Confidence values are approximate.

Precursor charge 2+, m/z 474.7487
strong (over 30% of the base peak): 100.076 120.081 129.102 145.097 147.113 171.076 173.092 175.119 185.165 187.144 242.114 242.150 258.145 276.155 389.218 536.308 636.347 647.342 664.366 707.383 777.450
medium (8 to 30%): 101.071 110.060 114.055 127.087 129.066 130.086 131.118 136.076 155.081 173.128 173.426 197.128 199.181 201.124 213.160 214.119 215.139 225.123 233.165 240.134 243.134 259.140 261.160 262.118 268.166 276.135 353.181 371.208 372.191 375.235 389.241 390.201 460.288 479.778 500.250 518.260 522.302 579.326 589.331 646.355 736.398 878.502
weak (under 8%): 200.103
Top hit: [Acetyl]-AGAAGGFVTR [high]
Modified residues: acetylation on the N-terminus; Monoisotopic mass: 947.4825 Da; Precursor mass error: +0.4 ppm; Share of listed intensity explained: 29%; Cleavages seen: 8 of 9; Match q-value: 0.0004; Order not shown by the fragments: V8-T9
Ions assigned: 171.076: b2; 636.347: y6; 707.383: y7; 242.114: b3; 120.081: imm. F; 175.119: y1; 114.055: b1; 214.119: a3; 579.326: y5; 259.140: y2-17; 375.235: y3; 522.302: y4; 262.118: internal-GGF; 200.103: internal-GAA

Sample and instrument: Peptides were produced with trypsin as the protease. The measurements used Orbitrap Fusion as the mass spectrometer and HCD for fragmentation.